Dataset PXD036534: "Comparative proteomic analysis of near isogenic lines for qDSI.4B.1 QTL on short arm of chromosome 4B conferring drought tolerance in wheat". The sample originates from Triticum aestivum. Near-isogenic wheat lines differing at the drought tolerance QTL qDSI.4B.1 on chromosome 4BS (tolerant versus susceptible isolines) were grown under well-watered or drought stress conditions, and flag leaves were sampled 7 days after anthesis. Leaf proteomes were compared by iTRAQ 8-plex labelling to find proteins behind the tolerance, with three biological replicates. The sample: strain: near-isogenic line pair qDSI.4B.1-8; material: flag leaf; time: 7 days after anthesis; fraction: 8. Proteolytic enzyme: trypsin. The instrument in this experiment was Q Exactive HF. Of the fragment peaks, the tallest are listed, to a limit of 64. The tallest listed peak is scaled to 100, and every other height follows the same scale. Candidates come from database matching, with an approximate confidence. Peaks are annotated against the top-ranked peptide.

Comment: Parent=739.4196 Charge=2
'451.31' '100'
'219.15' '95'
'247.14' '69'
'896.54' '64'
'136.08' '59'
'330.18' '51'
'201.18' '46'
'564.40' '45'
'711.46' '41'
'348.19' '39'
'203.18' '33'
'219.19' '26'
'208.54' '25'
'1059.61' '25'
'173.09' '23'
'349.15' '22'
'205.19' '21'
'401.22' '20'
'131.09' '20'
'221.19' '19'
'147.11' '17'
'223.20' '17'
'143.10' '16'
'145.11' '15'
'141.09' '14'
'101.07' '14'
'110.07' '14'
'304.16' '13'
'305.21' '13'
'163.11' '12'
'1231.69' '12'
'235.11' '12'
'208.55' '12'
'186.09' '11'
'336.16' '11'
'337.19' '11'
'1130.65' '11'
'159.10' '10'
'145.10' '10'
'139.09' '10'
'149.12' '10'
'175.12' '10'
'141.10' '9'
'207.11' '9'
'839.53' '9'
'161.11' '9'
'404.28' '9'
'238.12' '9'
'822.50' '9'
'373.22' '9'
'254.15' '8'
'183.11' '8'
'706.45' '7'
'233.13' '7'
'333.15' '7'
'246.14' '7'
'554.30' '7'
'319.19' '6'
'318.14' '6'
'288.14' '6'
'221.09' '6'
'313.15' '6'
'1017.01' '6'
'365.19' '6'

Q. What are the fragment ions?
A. 451.31 (y1 +K(+304.21)), 564.40 (y2 +L), 711.46 (y3 +F), 839.53 (y4 +Q), 896.54 (y5 +G), 1059.61 (y6 +Y), 1130.65 (y7 +A), 1231.69 (y8 +T), 247.14 (b2 +FV), 348.19 (b3 +T), 822.50 (y4-NH3), 330.18 (b3-H2O), 401.22 (b4-H2O), 219.15 (a2), 145.10 (TA-CO internal), 173.09 (TA internal), 186.09 (GQ internal), 207.11 (AY-CO internal), 221.09 (YG internal), 235.11 (AY internal), 318.14 (TAY-H2O internal), 333.15 (GQF internal), 336.16 (TAY internal), 349.15 (YGQ internal), 101.07 (immonium Q), 136.08 (immonium Y)

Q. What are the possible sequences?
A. FVTAYGQFLK(+304.21) - secure

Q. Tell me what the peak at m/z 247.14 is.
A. The peak at m/z 247.14 comes from b2, that is, the first 2 residues (FV), charge 1+.

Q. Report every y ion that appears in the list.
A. y1, y2, y3, y4, y5, y6, y7 and y8.

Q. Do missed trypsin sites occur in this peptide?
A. None were missed.

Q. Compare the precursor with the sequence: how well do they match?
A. Error -2.5 ppm vs. calculated m/z 739.4215.